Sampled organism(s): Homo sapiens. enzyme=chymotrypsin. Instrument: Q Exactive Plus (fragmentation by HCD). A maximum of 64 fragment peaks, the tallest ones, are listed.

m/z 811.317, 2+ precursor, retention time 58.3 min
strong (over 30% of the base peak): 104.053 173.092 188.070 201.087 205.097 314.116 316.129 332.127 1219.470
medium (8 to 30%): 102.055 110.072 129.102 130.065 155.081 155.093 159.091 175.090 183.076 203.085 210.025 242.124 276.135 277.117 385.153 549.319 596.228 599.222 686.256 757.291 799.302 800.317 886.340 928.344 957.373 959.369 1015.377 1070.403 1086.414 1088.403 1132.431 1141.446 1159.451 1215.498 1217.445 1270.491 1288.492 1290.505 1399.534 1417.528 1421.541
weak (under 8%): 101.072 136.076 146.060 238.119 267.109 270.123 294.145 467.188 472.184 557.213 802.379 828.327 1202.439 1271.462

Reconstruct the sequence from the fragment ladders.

The precursor appears at m/z 811.317 with charge 2+; its neutral mass is 1620.619 Da.

Series: y; read from: C-terminus; start: water plus a proton (19.018):
y1 205.097: +186.079 = W
y 800.317: +595.220 = an unassigned stretch
y 1132.431: +332.114 = an unassigned stretch
y 1219.470: +87.039 = S
y 1290.505: +71.035 = A
y 1421.541: +131.036 = M
What is left from the last y ion to MH+: 200.09 = possibly A + E (order not shown)

From the N-terminus, the b series, with one proton (1.007) as its origin:
b2 201.087: +200.080 = possibly A + E (order not shown)
b3 332.127: +131.040 = M
b 959.369: +627.242 = an unassigned stretch
b 1088.403: +129.034 = E
b 1159.451: +71.048 = A
b 1288.492: +129.041 = E
b 1417.528: +129.036 = E
Difference between MH+ less water and the last b ion: 186.09 = W

From b 959.369, y 800.317 and the neutral mass: 137.05 = H

So far the sequence reads [200.080]MAS[332.114]HEAEEW, with masses in place of the unread parts.

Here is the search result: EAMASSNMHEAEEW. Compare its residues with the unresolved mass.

EA accounts for the 200.080 gap (calc. 200.080).
SNM accounts for the 332.114 gap (calc. 332.115).
Calculated mass 1620.618 Da; observed 1620.619 Da.

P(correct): 99%
Marked peaks: [(102.055, "a(1)"), (104.053, "imm M"), (110.072, "imm H"), (159.091, "imm W"), (173.092, "a(2)"), (175.090, "AM-CO internal"), (183.076, "b(2)-H2O"), (201.087, "b(2)"), (203.085, "AM internal"), (205.097, "y(1)"), (267.109, "HE internal"), (314.116, "b(3)-H2O"), (316.129, "y(2)-H2O"), (332.127, "b(3)"), (385.153, "b(4)-H2O"), (467.188, "HEAE internal"), (472.184, "b(5)-H2O"), (800.317, "y(6)"), (959.369, "b(9)"), (1070.403, "b(10)-H2O"), (1088.403, "b(10)"), (1132.431, "y(9)"), (1141.446, "b(11)-H2O"), (1159.451, "b(11)"), (1202.439, "y(10)-NH3"), (1219.470, "y(10)"), (1270.491, "b(12)-H2O"), (1271.462, "b(12)-NH3"), (1288.492, "b(12)"), (1290.505, "y(11)"), (1399.534, "b(13)-H2O"), (1417.528, "b(13)"), (1421.541, "y(12)")]